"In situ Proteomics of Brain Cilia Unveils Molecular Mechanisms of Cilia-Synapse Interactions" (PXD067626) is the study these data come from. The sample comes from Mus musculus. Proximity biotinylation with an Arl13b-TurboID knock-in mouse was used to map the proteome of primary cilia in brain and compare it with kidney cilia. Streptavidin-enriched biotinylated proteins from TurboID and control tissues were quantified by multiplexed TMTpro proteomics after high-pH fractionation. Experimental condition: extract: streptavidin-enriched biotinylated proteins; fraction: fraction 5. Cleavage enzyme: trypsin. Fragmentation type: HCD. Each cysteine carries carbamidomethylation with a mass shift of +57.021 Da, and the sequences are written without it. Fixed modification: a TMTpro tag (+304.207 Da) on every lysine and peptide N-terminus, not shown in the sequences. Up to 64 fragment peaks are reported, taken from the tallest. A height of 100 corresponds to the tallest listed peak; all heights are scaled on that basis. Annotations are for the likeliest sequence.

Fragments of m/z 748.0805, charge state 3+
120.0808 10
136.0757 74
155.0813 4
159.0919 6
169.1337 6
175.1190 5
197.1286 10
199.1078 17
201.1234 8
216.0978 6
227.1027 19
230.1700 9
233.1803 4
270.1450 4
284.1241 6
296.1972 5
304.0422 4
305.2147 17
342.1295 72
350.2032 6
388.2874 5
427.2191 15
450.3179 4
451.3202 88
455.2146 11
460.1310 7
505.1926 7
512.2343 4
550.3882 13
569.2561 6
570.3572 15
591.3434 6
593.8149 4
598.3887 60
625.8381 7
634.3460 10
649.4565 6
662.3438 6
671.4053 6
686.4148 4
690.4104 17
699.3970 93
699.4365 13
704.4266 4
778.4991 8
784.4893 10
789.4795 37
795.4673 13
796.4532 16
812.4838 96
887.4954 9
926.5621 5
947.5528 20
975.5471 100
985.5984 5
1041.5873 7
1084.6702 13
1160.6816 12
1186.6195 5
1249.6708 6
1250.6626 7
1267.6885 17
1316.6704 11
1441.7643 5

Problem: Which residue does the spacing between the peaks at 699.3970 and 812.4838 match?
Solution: The observed gap, 113.0868, agrees with the residue mass of leucine or isoleucine (L/I), 113.0841.

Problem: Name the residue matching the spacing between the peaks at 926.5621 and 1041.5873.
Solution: The step is 115.0252; aspartate (D) has residue mass 115.0269 and matches it.

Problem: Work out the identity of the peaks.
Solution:
m/z 120.0808: imm. F
m/z 136.0757: imm. Y
m/z 199.1078: int. PE-CO
m/z 216.0978: int. NT
m/z 227.1027: int. PE
m/z 305.2147: cleaved tag
m/z 342.1295: int. PED
m/z 451.3202: y1+
m/z 455.2146: int. PEDI
m/z 505.1926: int. YPED
m/z 569.2561: int. PEDIN
m/z 570.3572: b3+
m/z 598.3887: y2+
m/z 625.8381: y8-NH3++
m/z 634.3460: y8++
m/z 671.4053: a4+
m/z 699.3970: b4+
m/z 699.4365: y3+
m/z 784.4893: a5+
m/z 795.4673: y4-H2O+
m/z 796.4532: y4-NH3+
m/z 812.4838: b5+
m/z 926.5621: y5+
m/z 947.5528: a6+
m/z 975.5471: b6+
m/z 1041.5873: y6+
m/z 1249.6708: y8-H2O+
m/z 1250.6626: y8-NH3+
m/z 1267.6885: y8+
m/z 1316.6704: b9+

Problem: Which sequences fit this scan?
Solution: PPAELYPEDINTFK
Match confidence: high, 99%